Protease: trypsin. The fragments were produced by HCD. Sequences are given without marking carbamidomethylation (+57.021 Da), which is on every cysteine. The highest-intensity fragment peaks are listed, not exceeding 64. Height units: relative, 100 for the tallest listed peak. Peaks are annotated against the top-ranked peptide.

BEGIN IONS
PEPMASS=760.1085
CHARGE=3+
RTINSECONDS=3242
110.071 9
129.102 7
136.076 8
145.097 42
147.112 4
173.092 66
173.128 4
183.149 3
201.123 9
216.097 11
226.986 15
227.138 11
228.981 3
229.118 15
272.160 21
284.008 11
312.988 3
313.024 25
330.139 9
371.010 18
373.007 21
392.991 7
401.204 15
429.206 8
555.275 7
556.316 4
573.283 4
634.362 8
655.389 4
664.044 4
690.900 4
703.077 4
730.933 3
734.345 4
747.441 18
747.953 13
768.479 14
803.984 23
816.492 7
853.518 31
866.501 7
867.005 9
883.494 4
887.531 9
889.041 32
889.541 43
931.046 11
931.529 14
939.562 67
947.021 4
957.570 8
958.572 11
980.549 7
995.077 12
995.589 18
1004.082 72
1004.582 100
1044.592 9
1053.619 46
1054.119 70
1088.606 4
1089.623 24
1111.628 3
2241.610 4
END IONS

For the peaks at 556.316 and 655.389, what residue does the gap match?
Subtraction gives 99.073, which matches the residue mass of valine (V) (99.068).

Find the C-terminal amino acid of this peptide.
Lysine, i.e. K.

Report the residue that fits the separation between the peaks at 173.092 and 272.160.
The spacing comes out at 99.068. That corresponds to valine (V), residue mass 99.068.

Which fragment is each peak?
147.112 → y1
556.316 → y5
655.389 → y6
768.479 → y7
883.494 → y8
634.362 → y11²⁺
690.900 → y12²⁺
747.441 → y13²⁺
803.984 → y14²⁺
853.518 → y15²⁺
889.041 → y16²⁺
939.562 → y17²⁺
1004.082 → y18²⁺
1053.619 → y19²⁺
173.092 → b2
272.160 → b3
401.204 → b4
573.283 → b6
129.102 → y1-H2O
931.046 → y17-NH3²⁺
995.077 → y18-H2O²⁺
555.275 → b6-H2O
145.097 → a2
201.123 → internal VE-CO
229.118 → internal VE
110.071 → immonium H
889.541 → y16²⁺+i
1004.582 → y18²⁺+i
1054.119 → y19²⁺+i

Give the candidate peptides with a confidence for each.
TAVETAVLLLRIDDIVSGHKK
Est. probability: 99%

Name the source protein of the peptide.
T-complex protein 1 subunit gamma (CCT3, P49368), residues 508 to 528.

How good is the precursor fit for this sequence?
Error in ppm: -0.9 (calculated m/z 760.1092).

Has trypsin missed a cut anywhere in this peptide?
Missed cleavages: 2; C-terminal to R11 and K20.

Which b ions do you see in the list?
b2, b3, b4 and b6.